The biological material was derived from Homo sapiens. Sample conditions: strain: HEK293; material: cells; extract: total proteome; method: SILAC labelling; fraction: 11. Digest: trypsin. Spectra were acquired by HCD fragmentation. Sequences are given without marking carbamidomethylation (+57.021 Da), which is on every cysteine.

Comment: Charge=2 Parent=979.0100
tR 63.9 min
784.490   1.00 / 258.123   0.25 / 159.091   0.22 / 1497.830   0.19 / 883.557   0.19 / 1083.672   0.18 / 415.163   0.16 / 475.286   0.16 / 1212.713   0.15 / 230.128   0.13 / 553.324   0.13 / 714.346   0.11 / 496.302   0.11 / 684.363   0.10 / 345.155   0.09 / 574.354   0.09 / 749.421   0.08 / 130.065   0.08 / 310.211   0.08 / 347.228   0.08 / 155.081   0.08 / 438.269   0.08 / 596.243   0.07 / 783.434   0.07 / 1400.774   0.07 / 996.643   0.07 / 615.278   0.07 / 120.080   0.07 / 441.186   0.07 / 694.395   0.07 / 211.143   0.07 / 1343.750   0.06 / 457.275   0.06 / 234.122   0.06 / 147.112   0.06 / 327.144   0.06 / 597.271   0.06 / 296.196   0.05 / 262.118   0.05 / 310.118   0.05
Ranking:
1. WASNPGMESLVPLVQSLK picked at isotope +1 [0.90]
Mods: none; Measured neutral mass: 1956.005 Da (M+1 peak)
Annotation: 784.49: y7; 258.12: b2; 159.09: immonium W; 1497.83: y14; 883.56: y8; 1083.67: y10; 415.16: internal-PGME; 475.29: y4; 1212.71: y11; 230.13: a2; 345.16: b3; 574.35: y5; 749.42: y14++; 310.21: internal-LVP; 347.23: y3; 155.08: internal-PG; 438.27: internal-PLVQ; 596.24: b6-NH3; 1400.77: y13; 996.64: y9; 615.28: internal-PGMESL; 441.19: b4-H2O; 211.14: internal-PL; 1343.75: y12; 457.28: y4-H2O; 147.11: y1; 327.14: b3-H2O